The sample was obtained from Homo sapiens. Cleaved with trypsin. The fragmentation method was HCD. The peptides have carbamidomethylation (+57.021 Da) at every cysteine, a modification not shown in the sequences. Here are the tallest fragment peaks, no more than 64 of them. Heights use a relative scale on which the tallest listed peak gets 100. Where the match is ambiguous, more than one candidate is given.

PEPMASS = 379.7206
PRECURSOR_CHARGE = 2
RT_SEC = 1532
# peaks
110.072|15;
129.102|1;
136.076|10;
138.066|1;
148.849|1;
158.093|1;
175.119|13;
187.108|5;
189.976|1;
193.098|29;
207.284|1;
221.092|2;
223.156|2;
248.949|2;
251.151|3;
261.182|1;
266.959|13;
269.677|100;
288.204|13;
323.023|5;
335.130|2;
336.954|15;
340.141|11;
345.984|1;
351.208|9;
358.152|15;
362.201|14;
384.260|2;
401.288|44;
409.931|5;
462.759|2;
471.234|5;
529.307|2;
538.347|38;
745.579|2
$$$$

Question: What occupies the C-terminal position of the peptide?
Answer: It is arginine (R).

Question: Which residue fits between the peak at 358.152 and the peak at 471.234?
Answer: The match is leucine or isoleucine (L/I): gap 113.082, residue mass 113.084.

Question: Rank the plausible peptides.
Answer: GYHLIR (98%)

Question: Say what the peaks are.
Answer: 110.072 = H immonium, 136.076 = Y immonium, 158.093 = y1-NH3, 175.119 = y1, 193.098 = a2, 221.092 = b2, 223.156 = internal HL-CO, 251.151 = internal HL, 269.677 = y4++, 288.204 = y2, 340.141 = b3-H2O, 351.208 = y5++, 358.152 = b3, 384.260 = y3-NH3, 401.288 = y3, 471.234 = b4, 538.347 = y4